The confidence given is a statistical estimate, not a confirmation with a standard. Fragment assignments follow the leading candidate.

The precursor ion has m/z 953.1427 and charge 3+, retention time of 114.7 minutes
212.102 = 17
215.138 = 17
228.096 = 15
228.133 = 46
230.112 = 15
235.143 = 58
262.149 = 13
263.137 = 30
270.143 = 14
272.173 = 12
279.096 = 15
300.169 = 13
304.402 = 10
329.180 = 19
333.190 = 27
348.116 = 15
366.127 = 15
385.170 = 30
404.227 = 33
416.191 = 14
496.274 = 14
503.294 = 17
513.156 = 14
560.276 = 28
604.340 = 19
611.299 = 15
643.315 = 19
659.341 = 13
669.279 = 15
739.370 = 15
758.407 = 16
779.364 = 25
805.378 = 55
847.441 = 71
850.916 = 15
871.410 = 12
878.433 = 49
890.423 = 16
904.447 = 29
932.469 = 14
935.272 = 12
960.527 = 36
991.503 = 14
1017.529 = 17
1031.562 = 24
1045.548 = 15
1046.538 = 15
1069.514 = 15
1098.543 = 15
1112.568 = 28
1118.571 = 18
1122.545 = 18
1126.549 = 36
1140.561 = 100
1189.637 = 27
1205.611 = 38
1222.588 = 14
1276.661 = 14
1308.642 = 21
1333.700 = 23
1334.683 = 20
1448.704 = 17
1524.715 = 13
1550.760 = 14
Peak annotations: [(212.102, "internal-GTA-H2O"), (230.112, "internal-GTA"), (235.143, "a2"), (263.137, "b2"), (270.143, "internal-PAT"), (333.190, "y2"), (385.170, "internal-D[Methyl]SAP"), (404.227, "y3"), (503.294, "y4"), (604.340, "y5"), (847.441, "y7"), (850.916, "y17-NH3^2"), (960.527, "y8"), (1031.562, "y9"), (1069.514, "b9"), (1112.568, "a10"), (1122.545, "b10-H2O"), (1140.561, "b10"), (1189.637, "y11"), (1276.661, "y12"), (1308.642, "b12"), (1448.704, "y14"), (1524.715, "b14")]
First choice: YVLTGRYD[Methyl]SAPATDGSGTALGWTVAWK
Confidence in the match: weak, 60%
Runners-up: YVLTGR[Methyl]YDSAPATDGSGTALGWTVAWK (very weak, 25%); something else (very weak, 15%)
These differ only in where the modification sits.
Protein: Streptavidin (P22629)
Protein's organism: Streptomyces avidinii
Observed mass: 2856.406 Da

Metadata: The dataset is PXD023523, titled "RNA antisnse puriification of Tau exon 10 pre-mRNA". The sample material stems from Homo sapiens. Recorded for this sample: strain: SH-SY5Y; material: cells; genotype: stably expressing Tau minigene; treatment: GAPDH mRNA probe pull-down (control); extract: RNA antisense purification after UV crosslinking. The enzyme used for digestion was trypsin. The mass spectrometer used was Q Exactive HF, with HCD as the fragmentation method.